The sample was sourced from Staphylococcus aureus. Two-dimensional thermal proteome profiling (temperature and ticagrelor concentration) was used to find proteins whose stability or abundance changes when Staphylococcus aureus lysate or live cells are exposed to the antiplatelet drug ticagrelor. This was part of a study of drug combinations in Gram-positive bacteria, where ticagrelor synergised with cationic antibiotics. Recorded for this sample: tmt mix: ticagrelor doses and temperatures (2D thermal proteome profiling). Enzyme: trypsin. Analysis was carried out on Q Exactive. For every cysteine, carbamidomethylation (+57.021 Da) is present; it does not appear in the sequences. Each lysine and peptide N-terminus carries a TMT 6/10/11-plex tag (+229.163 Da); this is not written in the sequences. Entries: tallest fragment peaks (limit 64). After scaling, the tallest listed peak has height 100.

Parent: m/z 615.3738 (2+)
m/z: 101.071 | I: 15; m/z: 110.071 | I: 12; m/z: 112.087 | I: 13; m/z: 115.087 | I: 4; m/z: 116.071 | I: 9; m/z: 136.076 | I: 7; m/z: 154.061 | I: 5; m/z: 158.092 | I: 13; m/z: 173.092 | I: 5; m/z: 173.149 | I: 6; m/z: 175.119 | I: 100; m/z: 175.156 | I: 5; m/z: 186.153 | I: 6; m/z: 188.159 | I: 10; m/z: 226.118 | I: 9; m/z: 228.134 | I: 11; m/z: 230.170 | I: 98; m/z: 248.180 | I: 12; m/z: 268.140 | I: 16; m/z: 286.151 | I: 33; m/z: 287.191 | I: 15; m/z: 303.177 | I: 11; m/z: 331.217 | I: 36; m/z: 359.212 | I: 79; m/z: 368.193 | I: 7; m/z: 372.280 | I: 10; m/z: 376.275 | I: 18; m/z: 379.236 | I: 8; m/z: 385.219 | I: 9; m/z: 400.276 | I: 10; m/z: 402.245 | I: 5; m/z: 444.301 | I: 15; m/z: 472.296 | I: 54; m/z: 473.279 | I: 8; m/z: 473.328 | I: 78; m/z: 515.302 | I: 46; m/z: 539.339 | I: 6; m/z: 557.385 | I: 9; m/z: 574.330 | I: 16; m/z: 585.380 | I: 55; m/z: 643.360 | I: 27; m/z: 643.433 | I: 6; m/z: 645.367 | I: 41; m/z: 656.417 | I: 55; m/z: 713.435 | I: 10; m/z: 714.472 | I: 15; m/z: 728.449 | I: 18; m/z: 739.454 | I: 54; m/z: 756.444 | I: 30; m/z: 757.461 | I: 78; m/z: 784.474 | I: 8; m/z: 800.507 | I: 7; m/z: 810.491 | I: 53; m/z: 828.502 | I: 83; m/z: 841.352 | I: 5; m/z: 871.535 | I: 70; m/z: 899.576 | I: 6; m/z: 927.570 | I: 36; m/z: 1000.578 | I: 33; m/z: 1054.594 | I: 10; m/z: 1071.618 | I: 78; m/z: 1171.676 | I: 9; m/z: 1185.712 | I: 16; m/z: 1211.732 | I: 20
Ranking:
#1 ELLATAVQR (high, 99%)
Modifications: only the fixed ones; Calculated monoisotopic mass: 1228.7342 Da; Error: -1.0 ppm; Source protein: Ribonuclease Y (rny, P67277); Location: 191-199; Species: Staphylococcus aureus
Annotation: 175.119 y1, 303.177 y2, 402.245 y3, 473.279 y4, 574.330 y5, 645.367 y6, 871.535 y8, 359.212 b1, 472.296 b2, 585.380 b3, 656.417 b4, 757.461 b5, 828.502 b6, 927.570 b7, 158.092 y1-NH3, 286.151 y2-NH3, 385.219 y3-NH3, 739.454 b5-H2O, 810.491 b6-H2O, 331.217 a1, 444.301 a2, 557.385 a3, 800.507 a6, 899.576 a7, 173.092 int(AT), 228.134 int(VQ), 101.071 Imm-Q, 112.087 Imm-R-NH3, 230.170 intact tag